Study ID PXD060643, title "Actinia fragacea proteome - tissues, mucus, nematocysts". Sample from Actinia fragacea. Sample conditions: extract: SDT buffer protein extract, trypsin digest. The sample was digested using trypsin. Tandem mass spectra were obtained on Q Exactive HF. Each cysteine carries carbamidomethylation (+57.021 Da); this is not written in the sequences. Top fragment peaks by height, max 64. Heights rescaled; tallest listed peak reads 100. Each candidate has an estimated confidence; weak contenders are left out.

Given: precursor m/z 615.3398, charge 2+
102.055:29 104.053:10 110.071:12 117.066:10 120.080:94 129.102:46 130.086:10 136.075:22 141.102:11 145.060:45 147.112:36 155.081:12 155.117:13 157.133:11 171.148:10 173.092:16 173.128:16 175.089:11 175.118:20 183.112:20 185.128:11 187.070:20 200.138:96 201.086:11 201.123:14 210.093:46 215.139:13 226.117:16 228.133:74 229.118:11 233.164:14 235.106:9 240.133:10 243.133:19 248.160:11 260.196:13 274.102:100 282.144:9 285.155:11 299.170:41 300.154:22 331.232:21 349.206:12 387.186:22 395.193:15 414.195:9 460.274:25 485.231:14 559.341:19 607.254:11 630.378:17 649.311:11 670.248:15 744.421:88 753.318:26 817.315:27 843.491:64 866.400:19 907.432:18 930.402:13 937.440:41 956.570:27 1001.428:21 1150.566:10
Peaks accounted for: 147.112 [y1], 260.196 [y2], 331.232 [y3], 460.274 [y4], 559.341 [y5], 630.378 [y6], 744.421 [y7], 843.491 [y8], 956.570 [y9], 145.060 [b2], 274.102 [b3], 387.186 [b4], 129.102 [y1-H2O], 130.086 [y1-NH3], 117.066 [a2], 282.144 [int. GEL-H2O], 285.155 [int. VNA], 300.154 [int. GEL], 414.195 [int. NAVE], 102.055 [E immonium]
Sequence: SGELVNAVEALK, probability 99%
Modifications: none
Formula: C53H92N14O19
Theoretical neutral mass: 1228.6663 Da
Share of listed intensity explained: 40%
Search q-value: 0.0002
Order not shown by the fragments: S1-G2